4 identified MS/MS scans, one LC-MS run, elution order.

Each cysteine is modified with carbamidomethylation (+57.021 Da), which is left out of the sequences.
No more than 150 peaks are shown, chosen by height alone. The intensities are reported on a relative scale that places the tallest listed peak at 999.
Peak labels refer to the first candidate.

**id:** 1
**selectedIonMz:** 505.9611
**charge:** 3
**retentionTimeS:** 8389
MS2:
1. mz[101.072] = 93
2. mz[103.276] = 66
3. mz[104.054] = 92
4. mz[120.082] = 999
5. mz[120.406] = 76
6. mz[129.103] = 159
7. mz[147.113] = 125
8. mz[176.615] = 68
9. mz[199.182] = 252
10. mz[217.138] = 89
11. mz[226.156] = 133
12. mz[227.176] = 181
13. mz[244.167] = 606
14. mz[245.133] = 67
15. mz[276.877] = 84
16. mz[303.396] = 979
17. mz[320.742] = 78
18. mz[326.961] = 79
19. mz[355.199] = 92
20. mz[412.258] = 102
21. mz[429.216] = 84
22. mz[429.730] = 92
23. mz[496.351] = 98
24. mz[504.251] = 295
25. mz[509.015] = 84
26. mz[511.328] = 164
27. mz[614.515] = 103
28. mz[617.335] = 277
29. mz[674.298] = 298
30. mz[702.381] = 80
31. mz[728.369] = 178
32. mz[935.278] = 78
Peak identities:
147.113	y_1
244.167	y_2
504.251	y_4
617.335	y_5
227.176	b_2
511.328	b_5
129.103	y_1-H2O
226.156	y_2-H2O
355.199	y_3-H2O
728.369	y_6-NH3
199.182	a_2
217.138	IM-CO internal
245.133	IM internal
101.072	imm(Q)
104.054	imm(M)
120.082	imm(F)
Putative peptide: LIVQGLFQIMEPK
Est. probability: 99%

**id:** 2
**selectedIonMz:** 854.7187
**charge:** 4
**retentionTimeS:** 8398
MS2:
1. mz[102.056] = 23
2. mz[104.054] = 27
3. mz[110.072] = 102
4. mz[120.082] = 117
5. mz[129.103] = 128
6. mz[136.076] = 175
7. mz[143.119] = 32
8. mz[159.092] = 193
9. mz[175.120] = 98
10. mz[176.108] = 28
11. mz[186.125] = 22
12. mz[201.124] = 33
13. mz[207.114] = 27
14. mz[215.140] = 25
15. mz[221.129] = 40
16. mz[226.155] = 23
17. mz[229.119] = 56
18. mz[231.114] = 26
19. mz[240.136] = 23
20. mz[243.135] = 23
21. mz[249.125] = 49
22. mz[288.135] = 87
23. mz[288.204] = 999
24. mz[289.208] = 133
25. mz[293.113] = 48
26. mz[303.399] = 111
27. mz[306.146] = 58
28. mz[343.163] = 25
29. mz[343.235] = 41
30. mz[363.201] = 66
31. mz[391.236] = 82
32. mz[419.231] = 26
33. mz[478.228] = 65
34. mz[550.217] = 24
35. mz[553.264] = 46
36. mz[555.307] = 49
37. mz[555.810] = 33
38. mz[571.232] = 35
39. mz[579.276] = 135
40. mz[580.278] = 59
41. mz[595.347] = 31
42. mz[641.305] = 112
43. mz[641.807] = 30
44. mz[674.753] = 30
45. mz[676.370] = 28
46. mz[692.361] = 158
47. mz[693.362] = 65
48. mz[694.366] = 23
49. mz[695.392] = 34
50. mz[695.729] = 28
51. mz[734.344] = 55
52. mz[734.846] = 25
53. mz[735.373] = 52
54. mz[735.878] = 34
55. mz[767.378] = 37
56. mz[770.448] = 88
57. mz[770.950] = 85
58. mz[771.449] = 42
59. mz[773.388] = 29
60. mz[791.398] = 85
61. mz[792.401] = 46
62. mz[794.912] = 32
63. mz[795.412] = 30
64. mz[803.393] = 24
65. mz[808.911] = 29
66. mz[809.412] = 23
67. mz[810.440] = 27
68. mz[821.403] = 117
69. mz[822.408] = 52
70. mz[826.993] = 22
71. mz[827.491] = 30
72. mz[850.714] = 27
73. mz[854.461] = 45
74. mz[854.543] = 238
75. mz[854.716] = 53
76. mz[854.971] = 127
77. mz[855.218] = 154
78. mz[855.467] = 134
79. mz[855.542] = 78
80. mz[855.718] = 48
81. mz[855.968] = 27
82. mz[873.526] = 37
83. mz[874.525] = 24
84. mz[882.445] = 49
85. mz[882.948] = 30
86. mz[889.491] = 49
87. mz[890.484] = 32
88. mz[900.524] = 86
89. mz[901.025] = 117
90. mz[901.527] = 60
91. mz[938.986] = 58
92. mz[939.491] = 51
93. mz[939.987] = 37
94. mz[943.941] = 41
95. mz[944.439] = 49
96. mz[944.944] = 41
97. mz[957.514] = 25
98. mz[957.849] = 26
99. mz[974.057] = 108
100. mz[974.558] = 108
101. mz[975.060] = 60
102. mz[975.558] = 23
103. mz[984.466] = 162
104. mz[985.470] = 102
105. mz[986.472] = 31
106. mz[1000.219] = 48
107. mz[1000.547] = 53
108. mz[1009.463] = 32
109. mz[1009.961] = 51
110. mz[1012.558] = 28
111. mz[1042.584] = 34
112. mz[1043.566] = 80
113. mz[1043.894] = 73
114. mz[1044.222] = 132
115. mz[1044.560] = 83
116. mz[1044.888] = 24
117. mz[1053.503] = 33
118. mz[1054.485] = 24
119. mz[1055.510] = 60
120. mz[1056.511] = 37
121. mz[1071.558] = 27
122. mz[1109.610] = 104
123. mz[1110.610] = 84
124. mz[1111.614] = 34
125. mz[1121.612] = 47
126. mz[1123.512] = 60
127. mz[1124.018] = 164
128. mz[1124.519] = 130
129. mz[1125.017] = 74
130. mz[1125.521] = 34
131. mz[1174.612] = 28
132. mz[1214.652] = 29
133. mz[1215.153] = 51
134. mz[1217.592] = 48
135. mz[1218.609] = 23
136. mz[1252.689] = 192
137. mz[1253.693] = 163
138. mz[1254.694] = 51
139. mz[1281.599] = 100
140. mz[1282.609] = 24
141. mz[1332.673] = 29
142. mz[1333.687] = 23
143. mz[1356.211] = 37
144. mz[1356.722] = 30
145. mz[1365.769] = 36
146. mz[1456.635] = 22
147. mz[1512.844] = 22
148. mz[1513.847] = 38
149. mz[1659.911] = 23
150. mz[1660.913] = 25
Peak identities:
175.120	y_1
288.204	y_2
873.526	y_7
770.448	y_12++
826.993	y_13++
900.524	y_14++
974.057	y_15++
1042.584	y_16++
695.392	y_16+++
1121.612	y_18++
1214.652	y_20++
249.125	b_2
306.146	b_3
419.231	b_4
676.370	b_6
1174.612	b_11
1332.673	b_13
735.373	b_14++
808.911	b_15++
882.445	b_16++
938.986	b_17++
231.114	b_2-H2O
288.135	b_3-H2O
773.388	b_7-NH3
1071.558	b_19-H2O++
221.129	a_2
391.236	a_4
854.716	prec++++
201.124	DI-CO internal
229.119	DI internal
343.163	ENV internal
102.056	imm(E)
110.072	imm(H)
120.082	imm(F)
159.092	imm(W)
289.208	y_2 13C
695.729	y_16+++ 13C
735.878	b_14++ 13C
770.950	y_12++ 13C
771.449	y_12++ 13C2
809.412	b_15++ 13C
827.491	y_13++ 13C
854.971	prec++++ 13C
855.218	prec++++ 13C2
855.467	prec++++ 13C3
874.525	y_7 13C
882.948	b_16++ 13C
901.025	y_14++ 13C
901.527	y_14++ 13C2
939.491	b_17++ 13C
939.987	b_17++ 13C2
974.558	y_15++ 13C
975.060	y_15++ 13C2
975.558	y_15++ 13C3
1215.153	y_20++ 13C
1333.687	b_13 13C
Putative peptide: FTGIKENVVGEGTHFFIPWVQRPIIFDIR
Est. probability: 99%

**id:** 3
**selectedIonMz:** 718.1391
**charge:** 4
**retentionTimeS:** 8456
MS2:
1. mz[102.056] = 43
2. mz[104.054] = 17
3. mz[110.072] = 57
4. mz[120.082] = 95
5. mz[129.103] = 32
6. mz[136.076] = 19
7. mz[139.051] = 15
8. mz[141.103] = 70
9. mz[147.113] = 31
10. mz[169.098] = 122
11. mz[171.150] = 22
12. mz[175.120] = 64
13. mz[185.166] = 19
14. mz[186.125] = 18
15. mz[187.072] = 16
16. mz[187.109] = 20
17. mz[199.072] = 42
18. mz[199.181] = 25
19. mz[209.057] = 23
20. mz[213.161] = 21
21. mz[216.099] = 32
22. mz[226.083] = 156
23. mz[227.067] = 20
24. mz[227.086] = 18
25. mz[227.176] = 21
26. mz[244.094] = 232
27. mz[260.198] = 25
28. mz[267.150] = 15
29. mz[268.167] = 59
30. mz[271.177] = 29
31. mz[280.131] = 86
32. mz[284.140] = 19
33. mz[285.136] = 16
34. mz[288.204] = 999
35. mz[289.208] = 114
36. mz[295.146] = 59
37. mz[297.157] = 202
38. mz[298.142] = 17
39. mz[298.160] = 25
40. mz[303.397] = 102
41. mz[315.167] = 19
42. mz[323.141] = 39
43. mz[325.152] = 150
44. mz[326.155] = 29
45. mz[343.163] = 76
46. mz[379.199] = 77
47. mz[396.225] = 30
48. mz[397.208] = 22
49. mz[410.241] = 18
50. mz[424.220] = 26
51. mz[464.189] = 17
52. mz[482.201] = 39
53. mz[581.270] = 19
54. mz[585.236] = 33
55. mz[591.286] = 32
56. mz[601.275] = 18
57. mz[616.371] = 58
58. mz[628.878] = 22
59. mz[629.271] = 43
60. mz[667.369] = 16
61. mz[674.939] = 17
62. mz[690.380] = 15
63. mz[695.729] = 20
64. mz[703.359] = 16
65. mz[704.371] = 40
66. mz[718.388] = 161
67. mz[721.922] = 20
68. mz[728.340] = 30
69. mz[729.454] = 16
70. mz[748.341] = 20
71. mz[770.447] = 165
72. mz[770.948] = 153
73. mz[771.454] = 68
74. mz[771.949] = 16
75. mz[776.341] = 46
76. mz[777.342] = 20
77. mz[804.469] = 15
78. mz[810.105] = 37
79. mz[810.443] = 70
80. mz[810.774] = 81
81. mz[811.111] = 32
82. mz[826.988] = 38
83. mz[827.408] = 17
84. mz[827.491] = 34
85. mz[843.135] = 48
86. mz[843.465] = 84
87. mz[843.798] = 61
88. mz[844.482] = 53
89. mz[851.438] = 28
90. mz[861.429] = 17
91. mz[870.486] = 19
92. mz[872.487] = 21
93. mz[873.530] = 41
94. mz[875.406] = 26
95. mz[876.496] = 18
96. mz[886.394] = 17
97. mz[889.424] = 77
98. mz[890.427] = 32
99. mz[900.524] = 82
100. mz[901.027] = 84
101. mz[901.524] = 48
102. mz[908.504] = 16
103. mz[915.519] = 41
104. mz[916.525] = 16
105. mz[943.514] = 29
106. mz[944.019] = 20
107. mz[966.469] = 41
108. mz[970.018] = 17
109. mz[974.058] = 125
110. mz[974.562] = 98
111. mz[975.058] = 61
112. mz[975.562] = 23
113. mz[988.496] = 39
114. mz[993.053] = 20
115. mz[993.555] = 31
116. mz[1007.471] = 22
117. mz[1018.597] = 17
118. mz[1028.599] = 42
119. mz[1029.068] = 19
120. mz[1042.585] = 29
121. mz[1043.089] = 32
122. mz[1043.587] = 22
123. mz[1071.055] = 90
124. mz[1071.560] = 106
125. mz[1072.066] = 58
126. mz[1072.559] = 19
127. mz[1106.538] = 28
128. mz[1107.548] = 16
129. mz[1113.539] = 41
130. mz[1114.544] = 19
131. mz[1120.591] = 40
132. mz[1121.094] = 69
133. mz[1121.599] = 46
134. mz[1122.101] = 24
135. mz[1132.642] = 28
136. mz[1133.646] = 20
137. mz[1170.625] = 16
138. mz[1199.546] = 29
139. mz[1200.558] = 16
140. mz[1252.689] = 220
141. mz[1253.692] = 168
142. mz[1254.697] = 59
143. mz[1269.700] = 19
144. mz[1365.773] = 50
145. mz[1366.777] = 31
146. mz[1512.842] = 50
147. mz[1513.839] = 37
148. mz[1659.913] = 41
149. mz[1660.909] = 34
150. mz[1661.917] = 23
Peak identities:
175.120	y_1
288.204	y_2
873.530	y_7
628.878	y_10++
721.922	y_11++
770.447	y_12++
826.988	y_13++
900.524	y_14++
974.058	y_15++
1042.585	y_16++
810.105	y_20+++
843.135	y_21+++
244.094	b_2
343.163	b_3
271.177	y_2-NH3
226.083	b_2-H2O
227.067	b_2-NH3
325.152	b_3-H2O
424.220	b_4-H2O
1199.546	b_11-H2O
102.056	a_1
216.099	a_2
315.167	a_3
187.072	GE internal
199.181	II-CO internal
227.176	II internal
267.150	FF-CO internal
284.140	PW internal
285.136	HF internal
295.146	FF internal
667.369	PWVQR internal
110.072	imm(H)
120.082	imm(F)
227.086	b_2-H2O 13C
289.208	y_2 13C
326.155	b_3-H2O 13C
770.948	y_12++ 13C
771.454	y_12++ 13C2
771.949	y_12++ 13C3
810.443	y_20+++ 13C
810.774	y_20+++ 13C2
811.111	y_20+++ 13C3
827.491	y_13++ 13C
843.465	y_21+++ 13C
843.798	y_21+++ 13C2
901.027	y_14++ 13C
901.524	y_14++ 13C2
974.562	y_15++ 13C
975.058	y_15++ 13C2
975.562	y_15++ 13C3
1043.089	y_16++ 13C
1043.587	y_16++ 13C2
1200.558	b_11-H2O 13C
Putative peptide: ENVVGEGTHFFIPWVQRPIIFDIR
Est. probability: 99%

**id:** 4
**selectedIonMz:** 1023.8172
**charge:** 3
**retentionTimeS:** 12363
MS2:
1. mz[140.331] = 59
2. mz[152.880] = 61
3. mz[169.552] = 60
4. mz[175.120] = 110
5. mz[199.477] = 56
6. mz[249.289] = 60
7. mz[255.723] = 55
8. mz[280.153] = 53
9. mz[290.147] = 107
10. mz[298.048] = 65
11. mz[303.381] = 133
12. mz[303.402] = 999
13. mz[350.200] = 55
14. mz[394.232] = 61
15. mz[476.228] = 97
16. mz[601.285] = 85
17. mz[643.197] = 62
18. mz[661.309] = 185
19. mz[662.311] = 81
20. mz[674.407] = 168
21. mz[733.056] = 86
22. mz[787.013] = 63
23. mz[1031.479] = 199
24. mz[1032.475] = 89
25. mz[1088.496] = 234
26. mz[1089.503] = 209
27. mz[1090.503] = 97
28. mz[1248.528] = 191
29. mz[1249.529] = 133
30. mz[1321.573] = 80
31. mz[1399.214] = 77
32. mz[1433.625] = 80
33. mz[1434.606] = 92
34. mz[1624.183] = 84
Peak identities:
175.120	y_1
290.147	y_2
476.228	y_3
661.309	y_5
1031.479	y_8
1088.496	y_9
1248.528	y_10
601.285	b_6
662.311	y_5 13C
1032.475	y_8 13C
1089.503	y_9 13C
1090.503	y_9 13C2
1249.529	y_10 13C
Putative peptide: DGISEVFDKFGGTVLANACGPCIGQWDR
Est. probability: 90%

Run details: Sample source (organism): Drosophila melanogaster. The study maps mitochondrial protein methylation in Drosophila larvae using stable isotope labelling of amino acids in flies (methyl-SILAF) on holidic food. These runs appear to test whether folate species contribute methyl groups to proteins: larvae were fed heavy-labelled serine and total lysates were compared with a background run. Digested with trypsin. Fragmentation technique: HCD.